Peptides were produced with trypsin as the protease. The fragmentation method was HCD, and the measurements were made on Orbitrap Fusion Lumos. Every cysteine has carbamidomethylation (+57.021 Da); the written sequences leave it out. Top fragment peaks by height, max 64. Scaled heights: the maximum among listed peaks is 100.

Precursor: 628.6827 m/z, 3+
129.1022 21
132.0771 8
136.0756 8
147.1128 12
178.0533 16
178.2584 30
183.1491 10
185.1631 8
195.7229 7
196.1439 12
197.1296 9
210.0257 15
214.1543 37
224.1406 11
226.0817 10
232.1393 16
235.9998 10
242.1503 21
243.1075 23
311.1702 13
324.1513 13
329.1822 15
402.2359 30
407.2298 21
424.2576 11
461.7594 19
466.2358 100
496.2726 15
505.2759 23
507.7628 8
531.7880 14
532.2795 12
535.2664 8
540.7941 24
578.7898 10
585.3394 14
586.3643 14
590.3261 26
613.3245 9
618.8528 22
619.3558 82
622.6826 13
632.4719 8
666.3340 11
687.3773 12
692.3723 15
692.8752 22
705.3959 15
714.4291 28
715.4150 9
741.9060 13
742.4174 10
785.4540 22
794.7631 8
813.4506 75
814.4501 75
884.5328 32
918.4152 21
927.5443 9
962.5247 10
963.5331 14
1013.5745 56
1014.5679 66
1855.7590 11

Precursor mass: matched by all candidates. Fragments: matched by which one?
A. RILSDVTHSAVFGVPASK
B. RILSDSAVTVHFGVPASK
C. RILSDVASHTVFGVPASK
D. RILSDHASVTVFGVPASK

Candidate A, RILSDVTHSAVFGVPASK. Matched b and y ions: 12 for A, 7 for B, 8 for C and 8 for D.

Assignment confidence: confident, 99%
Explained peaks: [(129.1022, "y1-H2O"), (147.1128, "y1"), (242.1503, "y5-H2O++"), (402.2359, "y4"), (461.7594, "b8++"), (496.2726, "b9-H2O++"), (505.2759, "b9++"), (531.7880, "b10-H2O++"), (532.2795, "b10-NH3++"), (540.7941, "b10++"), (585.3394, "b5"), (590.3261, "b11++"), (622.6826, "parent-H2O+++"), (687.3773, "y7-H2O"), (692.3723, "b13++"), (692.8752, "b13++ M+1"), (705.3959, "y7"), (741.9060, "b14++"), (785.4540, "b7"), (962.5247, "y10")]